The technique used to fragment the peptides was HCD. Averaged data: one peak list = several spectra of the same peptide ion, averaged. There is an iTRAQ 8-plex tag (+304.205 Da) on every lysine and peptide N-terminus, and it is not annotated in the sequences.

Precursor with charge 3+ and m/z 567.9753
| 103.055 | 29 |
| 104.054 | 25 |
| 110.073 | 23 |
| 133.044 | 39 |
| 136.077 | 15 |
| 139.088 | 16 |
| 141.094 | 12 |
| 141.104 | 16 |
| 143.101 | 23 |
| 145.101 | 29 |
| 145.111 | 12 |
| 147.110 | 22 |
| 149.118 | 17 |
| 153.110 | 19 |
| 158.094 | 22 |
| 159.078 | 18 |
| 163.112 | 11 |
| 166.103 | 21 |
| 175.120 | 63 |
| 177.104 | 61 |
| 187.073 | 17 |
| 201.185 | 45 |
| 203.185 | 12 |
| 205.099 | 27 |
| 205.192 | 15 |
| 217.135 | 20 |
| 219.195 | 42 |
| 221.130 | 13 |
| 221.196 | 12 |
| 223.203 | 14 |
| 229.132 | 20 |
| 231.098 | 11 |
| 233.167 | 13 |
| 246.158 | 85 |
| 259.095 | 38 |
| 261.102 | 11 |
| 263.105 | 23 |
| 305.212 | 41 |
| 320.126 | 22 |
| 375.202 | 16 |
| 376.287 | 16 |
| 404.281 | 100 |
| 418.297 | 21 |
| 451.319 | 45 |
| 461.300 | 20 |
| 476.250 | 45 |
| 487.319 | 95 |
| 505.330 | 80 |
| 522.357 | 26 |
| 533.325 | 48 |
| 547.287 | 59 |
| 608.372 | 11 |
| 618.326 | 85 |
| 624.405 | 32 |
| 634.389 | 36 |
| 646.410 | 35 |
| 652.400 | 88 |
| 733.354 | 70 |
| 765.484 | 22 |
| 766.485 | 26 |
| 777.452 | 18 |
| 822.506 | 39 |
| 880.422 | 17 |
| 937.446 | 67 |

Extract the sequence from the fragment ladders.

The neutral mass of the precursor (m/z 567.9753, 3+) is 1700.904 Da.

y ladder as read from the C-terminus, with water plus a proton (19.018) as the base:
y1 175.120: +156.102 = R
y2 246.158: +71.038 = A
y3 375.202: +129.044 = E
y4 476.250: +101.048 = T
y5 547.287: +71.037 = A
y6 618.326: +71.039 = A
y7 733.354: +115.028 = D
y8 880.422: +147.068 = F
y9 937.446: +57.024 = G
MH+ minus the last y ion: 764.47 = residues left unassigned

b series read N-terminus first; origin at a proton (1.007):
b1 404.281: +403.274 = V with the terminal +304.21
b2 505.330: +101.049 = T
b3 652.400: +147.070 = F
b4 765.484: +113.084 = L/I
b5 822.506: +57.022 = G

Peptide matched to the spectrum: VTFLGFDAATEAR, computed mass 1700.904 Da. Telling L from I takes more than these masses.

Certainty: very strong
Peak annotations:
  158.09 y1-17
  159.08 DA-28 internal
  175.12 y1
  177.10 GF-28 internal
  187.07 DA internal
  205.10 GF internal
  229.13 y2-17
  231.10 TE internal
  246.16 y2
  263.11 FD internal
  305.21 tag ion
  320.13 GFD internal
  375.20 y3
  376.29 a1
  404.28 b1
  476.25 y4
  487.32 b2-18
  505.33 b2
  547.29 y5
  618.33 y6
  624.41 a3
  634.39 b3-18
  652.40 b3
  733.35 y7
  765.48 b4
  822.51 b5
  880.42 y8
  937.45 y9